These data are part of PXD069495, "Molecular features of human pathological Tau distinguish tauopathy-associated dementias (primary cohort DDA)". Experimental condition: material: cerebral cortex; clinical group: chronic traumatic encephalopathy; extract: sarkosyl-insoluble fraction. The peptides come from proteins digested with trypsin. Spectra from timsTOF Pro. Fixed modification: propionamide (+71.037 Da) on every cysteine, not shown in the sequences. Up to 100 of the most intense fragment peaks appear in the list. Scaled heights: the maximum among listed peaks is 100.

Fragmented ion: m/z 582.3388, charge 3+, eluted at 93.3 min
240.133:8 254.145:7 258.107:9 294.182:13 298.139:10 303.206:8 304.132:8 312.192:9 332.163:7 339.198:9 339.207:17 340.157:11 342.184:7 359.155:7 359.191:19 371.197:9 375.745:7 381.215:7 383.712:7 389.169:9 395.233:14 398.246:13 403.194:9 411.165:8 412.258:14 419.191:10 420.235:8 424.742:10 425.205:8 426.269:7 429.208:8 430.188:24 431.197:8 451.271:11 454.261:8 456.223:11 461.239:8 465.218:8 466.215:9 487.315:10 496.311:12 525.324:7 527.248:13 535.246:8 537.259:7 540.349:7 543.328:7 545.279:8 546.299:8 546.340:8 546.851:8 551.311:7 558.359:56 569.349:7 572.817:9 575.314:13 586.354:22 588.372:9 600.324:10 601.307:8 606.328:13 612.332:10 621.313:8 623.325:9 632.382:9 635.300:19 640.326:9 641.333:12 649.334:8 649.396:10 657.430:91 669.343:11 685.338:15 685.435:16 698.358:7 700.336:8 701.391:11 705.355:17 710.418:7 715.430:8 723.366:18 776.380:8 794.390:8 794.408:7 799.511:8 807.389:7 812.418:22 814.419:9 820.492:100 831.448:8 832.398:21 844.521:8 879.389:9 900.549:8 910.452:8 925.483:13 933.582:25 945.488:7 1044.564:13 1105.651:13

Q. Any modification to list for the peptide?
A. Negative.

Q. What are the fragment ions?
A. 820.49 y(7), 657.43 y(6), 558.36 y(5), 933.58 y(8), 430.19 b(4), 812.42 b(8), 723.37 b(7)-H2O, 925.48 b(9), 294.18 int. TPL-H2O, 1105.65 y(10), 527.25 b(5), 496.31 int. PLTAL, 649.40 y(12)-H2O 2+, 487.32 y(4), 612.33 a(6), 312.19 int. TPL, 640.33 b(6), 359.16 int. EQT, 794.41 b(8)-H2O

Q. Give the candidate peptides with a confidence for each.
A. AEQTPLTALYVANLIK (99%)

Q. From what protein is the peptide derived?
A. Aldehyde dehydrogenase, mitochondrial (ALDH2, P05091), residues 211 to 226.

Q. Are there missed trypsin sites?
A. The peptide contains none.